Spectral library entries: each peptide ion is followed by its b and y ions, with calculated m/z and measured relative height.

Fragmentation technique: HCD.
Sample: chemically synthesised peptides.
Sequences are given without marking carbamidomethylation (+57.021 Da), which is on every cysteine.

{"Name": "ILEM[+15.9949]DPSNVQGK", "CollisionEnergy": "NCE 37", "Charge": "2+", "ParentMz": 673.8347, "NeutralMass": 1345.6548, "data": [[147.113, 7, "y1"], [204.134, 41, "y2"], [227.175, 50, "b2"], [332.193, 38, "y3"], [356.218, 13, "b3"], [365.198, 12, "y7(2+)"], [422.712, 1, "y8(2+)"], [431.261, 20, "y4"], [496.229, 2, "y9(2+)"], [503.253, 2, "b4"], [545.304, 13, "y5"], [617.293, 1, "y11(2+)"], [618.280, 3, "b5"], [632.336, 13, "y6"], [715.333, 1, "b6"], [729.389, 100, "y7"], [802.365, 1, "b7"], [844.416, 19, "y8"], [916.408, 1, "b8"], [991.451, 7, "y9"], [1015.477, 1, "b9"], [1120.494, 5, "y10"], [1233.578, 1, "y11"]]}

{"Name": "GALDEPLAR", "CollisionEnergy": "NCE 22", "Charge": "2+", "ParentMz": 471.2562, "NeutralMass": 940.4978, "data": [[129.066, 13, "b2"], [175.119, 5, "y1"], [228.650, 1, "y4(2+)"], [242.150, 25, "b3"], [246.156, 4, "y2"], [293.171, 3, "y5(2+)"], [350.685, 1, "y6(2+)"], [357.177, 14, "b4"], [359.240, 2, "y3"], [407.227, 63, "y7(2+)"], [442.745, 4, "y8(2+)"], [456.293, 76, "y4"], [486.219, 14, "b5"], [585.336, 46, "y5"], [696.356, 1, "b7"], [700.362, 100, "y6"], [767.393, 1, "b8"], [813.446, 24, "y7"]]}

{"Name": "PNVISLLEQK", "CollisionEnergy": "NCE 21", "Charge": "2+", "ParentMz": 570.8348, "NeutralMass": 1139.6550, "data": [[147.113, 10, "y1"], [212.103, 72, "b2"], [275.171, 23, "y2"], [311.171, 95, "b3"], [404.214, 14, "y3"], [424.255, 41, "b4"], [511.287, 6, "b5"], [517.298, 12, "y4"], [624.372, 5, "b6"], [630.382, 13, "y5"], [717.414, 86, "y6"], [737.456, 8, "b7"], [830.498, 100, "y7"], [866.498, 21, "b8"], [929.567, 43, "y8"], [994.557, 7, "b9"], [1043.609, 24, "y9"]]}

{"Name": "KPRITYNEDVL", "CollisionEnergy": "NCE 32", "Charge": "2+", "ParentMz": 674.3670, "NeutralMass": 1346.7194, "data": [[132.102, 6, "y1"], [231.170, 8, "y2"], [437.251, 3, "b7(2+)"], [501.772, 13, "b8(2+)"], [559.285, 100, "b9(2+)"], [608.820, 19, "b10(2+)"], [759.451, 6, "b6"], [873.494, 7, "b7"], [1002.537, 9, "b8"], [1117.564, 51, "b9"], [1216.632, 4, "b10"], [1219.632, 5, "y10"]]}

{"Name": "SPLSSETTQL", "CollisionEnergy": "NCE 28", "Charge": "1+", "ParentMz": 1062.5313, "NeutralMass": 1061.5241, "data": [[185.092, 40, "b2"], [260.160, 26, "y2"], [298.176, 100, "b3"], [361.208, 14, "y3"], [385.208, 78, "b4"], [462.256, 6, "y4"], [472.240, 22, "b5"], [601.283, 68, "b6"], [678.330, 3, "y6"], [702.330, 45, "b7"], [765.362, 5, "y7"], [803.378, 17, "b8"], [931.437, 18, "b9"], [975.499, 5, "y9"]]}

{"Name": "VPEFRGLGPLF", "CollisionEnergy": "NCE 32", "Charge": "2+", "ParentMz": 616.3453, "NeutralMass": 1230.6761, "data": [[166.086, 25, "y1"], [197.128, 9, "b2"], [279.170, 3, "y2"], [326.171, 4, "b3"], [376.223, 11, "y3"], [428.737, 7, "b8(2+)"], [433.245, 9, "y4"], [473.239, 1, "b4"], [477.264, 11, "b9(2+)"], [533.806, 5, "b10(2+)"], [566.811, 100, "y10(2+)"], [603.350, 2, "y6"], [629.341, 3, "b5"], [686.362, 1, "b6"], [759.451, 6, "y7"], [799.446, 11, "b7"], [856.468, 32, "b8"], [906.520, 27, "y8"], [953.520, 1, "b9"], [1035.562, 46, "y9"], [1066.604, 12, "b10"], [1132.615, 39, "y10"]]}

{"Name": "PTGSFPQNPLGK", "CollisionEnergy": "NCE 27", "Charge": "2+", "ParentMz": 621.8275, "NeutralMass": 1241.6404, "data": [[147.113, 4, "y1"], [199.108, 28, "b2"], [204.134, 16, "y2"], [256.129, 7, "b3"], [317.218, 2, "y3"], [343.161, 16, "b4"], [377.216, 4, "y7(2+)"], [414.271, 26, "y4"], [450.751, 2, "y8(2+)"], [490.230, 20, "b5"], [522.777, 1, "y10(2+)"], [528.314, 10, "y5"], [573.301, 5, "y11(2+)"], [587.282, 1, "b6"], [656.373, 4, "y6"], [715.341, 3, "b7"], [753.425, 100, "y7"], [829.384, 10, "b8"], [900.494, 23, "y8"], [926.437, 1, "b9"], [987.526, 10, "y9"], [1039.521, 5, "b10"], [1044.547, 57, "y10"], [1096.542, 2, "b11"], [1145.595, 31, "y11"]]}

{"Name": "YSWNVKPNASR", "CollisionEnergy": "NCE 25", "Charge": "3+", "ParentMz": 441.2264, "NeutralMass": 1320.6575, "data": [[175.119, 2, "y1"], [251.103, 18, "b2"], [262.151, 1, "y2"], [272.646, 6, "y5(2+)"], [333.188, 1, "y3"], [336.693, 9, "y6(2+)"], [386.227, 7, "y7(2+)"], [437.182, 1, "b3"], [443.249, 50, "y8(2+)"], [447.231, 3, "y4"], [536.288, 95, "y9(2+)"], [544.284, 53, "y5"], [551.225, 1, "b4"], [579.804, 100, "y10(2+)"], [650.293, 1, "b5"], [672.379, 16, "y6"], [771.447, 6, "y7"], [885.490, 4, "y8"]]}

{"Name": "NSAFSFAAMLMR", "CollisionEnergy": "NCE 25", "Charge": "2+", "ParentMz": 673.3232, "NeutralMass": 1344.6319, "data": [[175.119, 7, "y1"], [202.082, 55, "b2"], [273.119, 55, "b3"], [306.159, 8, "y2"], [419.243, 10, "y3"], [420.188, 15, "b4"], [507.220, 5, "b5"], [537.267, 2, "y9(2+)"], [550.284, 16, "y4"], [621.321, 28, "y5"], [692.358, 45, "y6"], [725.325, 2, "b7"], [839.427, 45, "y7"], [926.459, 100, "y8"], [1073.527, 89, "y9"], [1144.564, 33, "y10"]]}